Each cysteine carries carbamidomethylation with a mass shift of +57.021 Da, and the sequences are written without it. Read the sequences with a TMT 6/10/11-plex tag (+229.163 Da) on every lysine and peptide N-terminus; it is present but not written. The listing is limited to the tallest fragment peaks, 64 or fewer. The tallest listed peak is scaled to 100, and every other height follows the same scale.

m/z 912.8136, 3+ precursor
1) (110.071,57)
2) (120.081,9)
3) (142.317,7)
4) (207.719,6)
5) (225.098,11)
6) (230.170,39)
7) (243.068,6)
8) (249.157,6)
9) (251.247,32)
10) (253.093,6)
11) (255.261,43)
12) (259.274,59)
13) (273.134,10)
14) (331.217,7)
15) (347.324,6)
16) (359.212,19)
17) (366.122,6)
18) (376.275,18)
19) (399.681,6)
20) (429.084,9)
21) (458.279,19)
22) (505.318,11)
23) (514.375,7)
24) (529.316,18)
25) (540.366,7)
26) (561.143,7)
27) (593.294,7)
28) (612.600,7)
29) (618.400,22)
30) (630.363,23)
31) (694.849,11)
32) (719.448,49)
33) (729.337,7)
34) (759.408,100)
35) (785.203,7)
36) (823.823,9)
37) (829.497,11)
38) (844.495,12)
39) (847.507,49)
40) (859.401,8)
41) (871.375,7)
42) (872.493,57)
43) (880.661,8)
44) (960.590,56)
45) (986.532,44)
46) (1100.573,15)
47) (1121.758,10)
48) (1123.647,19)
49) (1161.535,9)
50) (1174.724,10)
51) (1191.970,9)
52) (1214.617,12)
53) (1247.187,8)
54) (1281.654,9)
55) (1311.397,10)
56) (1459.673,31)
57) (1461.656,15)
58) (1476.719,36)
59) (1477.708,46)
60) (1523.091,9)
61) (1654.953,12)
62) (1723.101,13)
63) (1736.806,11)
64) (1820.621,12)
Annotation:
376.28,y1 +K
505.32,y2 +E
618.40,y3 +L
719.45,y4 +T
847.51,y5 +Q
960.59,y6 +I
1123.65,y7 +Y
359.21,b1 +E
458.28,b2 +V
529.32,b3 +A
630.36,b4 +T
759.41,b5 +E
872.49,b6 +I
986.53,b7 +N
1100.57,b8 +N
1214.62,b9 +N
1476.72,b11 +FD
829.50,y5-H2O
1459.67,b11-NH3
331.22,a1
844.50,a6
225.10,internal DH-CO
253.09,internal DH
110.07,immonium H
120.08,immonium F
230.17,intact tag
Putative peptide: EVATEINNNFDHYIQTLEK
Assignment confidence: almost certain
Formula: C116[13C]8H192N28[15N]2O39 | Share of listed intensity explained: 62%

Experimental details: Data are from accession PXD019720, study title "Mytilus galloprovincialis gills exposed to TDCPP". Species: Mytilus galloprovincialis. The sample: run type: fraction series; material: gills; mixed conditions: control, solvent control (acetone) and TDCPP 10 µg/L at 7 and 28 days; extract: high pH reversed-phase peptide fraction; fraction: fraction 4. Digest: trypsin. MS/MS acquired on LTQ Orbitrap Elite.